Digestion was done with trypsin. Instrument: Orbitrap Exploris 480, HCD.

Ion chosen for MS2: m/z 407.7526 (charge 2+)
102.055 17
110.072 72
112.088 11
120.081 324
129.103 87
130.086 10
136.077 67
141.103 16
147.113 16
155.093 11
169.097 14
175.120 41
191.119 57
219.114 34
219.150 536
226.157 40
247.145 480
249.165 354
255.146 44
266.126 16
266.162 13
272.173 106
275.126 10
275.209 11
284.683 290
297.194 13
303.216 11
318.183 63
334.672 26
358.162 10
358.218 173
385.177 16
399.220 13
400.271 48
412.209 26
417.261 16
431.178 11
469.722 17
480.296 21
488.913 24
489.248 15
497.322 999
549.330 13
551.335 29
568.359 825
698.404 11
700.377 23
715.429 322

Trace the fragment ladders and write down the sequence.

Precursor m/z 407.7526, charge 2+, neutral mass 813.491 Da.

The y series is read from the C-terminus and starts from water plus a proton (19.018):
y1 175.120: +156.102 = R
y2 272.173: +97.053 = P
y3 400.271: +128.098 = K
y4 497.322: +97.051 = P
y5 568.359: +71.037 = A
y6 715.429: +147.070 = F
Remainder from the last y ion to MH+: 99.07 = V

b series from the N-terminal end, starting value H+ (1.007):
b2 247.145: +246.138 = maybe F + V; order not shown
b3 318.183: +71.038 = A

VFAPKPR is the matched peptide, and its calculated mass is 813.486 Da.

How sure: almost certain, 99%
Identified fragments: [(112.088, "imm. R-17"), (120.081, "imm. F"), (141.103, "int. AP-28"), (169.097, "int. AP"), (175.120, "y1"), (191.119, "int. FA-28"), (219.114, "int. FA"), (219.150, "a2"), (226.157, "int. PK"), (247.145, "b2"), (249.165, "y4^2"), (255.146, "y2-17"), (272.173, "y2"), (284.683, "y5^2"), (297.194, "int. APK"), (318.183, "b3"), (358.218, "y6^2"), (400.271, "y3"), (480.296, "y4-17"), (497.322, "y4"), (551.335, "y5-17"), (568.359, "y5"), (698.404, "y6-17"), (715.429, "y6")]